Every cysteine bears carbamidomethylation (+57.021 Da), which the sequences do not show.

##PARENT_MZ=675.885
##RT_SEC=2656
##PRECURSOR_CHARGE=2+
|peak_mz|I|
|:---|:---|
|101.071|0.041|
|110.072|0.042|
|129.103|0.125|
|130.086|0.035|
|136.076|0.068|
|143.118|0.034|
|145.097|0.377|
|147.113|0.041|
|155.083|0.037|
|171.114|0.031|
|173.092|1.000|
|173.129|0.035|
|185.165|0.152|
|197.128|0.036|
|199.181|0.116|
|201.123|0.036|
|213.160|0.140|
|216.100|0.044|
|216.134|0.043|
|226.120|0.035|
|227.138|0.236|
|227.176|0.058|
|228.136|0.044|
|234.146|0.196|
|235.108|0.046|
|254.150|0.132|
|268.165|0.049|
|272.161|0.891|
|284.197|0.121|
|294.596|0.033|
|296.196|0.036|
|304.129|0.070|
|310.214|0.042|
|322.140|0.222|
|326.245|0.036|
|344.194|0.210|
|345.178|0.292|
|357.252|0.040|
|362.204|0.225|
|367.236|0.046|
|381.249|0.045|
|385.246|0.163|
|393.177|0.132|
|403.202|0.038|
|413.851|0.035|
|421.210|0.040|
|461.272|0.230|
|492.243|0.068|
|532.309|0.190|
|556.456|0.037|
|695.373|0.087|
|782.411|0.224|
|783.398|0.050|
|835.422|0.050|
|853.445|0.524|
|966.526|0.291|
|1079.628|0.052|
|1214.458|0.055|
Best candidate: TAVLLASYAVQSK (confident)
PTMs: none | Formula: C61H103N15O19 | Intensity explained: 88% | Source protein: Moesin (Msn, P26041) | Residues: 121-133 | Organism: Mus musculus | Precursor neutral mass: 1349.755 Da | Cleavage: one end was not made by the enzyme
Matched peaks:
- 147.113: y1
- 234.146: y2
- 362.204: y3
- 461.272: y4
- 532.309: y5
- 695.373: y6
- 782.411: y7
- 853.445: y8
- 966.526: y9
- 173.092: b2
- 272.161: b3
- 385.246: b4
- 129.103: y1-H2O
- 130.086: y1-NH3
- 216.134: y2-H2O
- 344.194: y3-H2O
- 345.178: y3-NH3
- 835.422: y8-H2O
- 155.083: b2-H2O
- 254.150: b3-H2O
- 367.236: b4-H2O
- 145.097: a2
- 357.252: a4
- 143.118: int AV-CO
- 171.114: int AV
- 185.165: int VL-CO
- 199.181: int LL-CO
- 213.160: int VL
- 216.100: int QS
- 227.176: int LL
- 228.136: int VQ
- 235.108: int YA
- 284.197: int AVL
- 304.129: int ASY-H2O
- 322.140: int ASY
- 326.245: int VLL
- 393.177: int ASYA
- 421.210: int SYAV
- 101.071: imm Q
- 136.076: imm Y

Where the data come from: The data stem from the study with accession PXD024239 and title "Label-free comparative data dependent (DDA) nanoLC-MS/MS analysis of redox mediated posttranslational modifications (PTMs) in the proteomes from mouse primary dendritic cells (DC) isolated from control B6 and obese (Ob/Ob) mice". Species sampled: Mus musculus. Proteins were digested with trypsin. MS instrument: Q Exactive HF.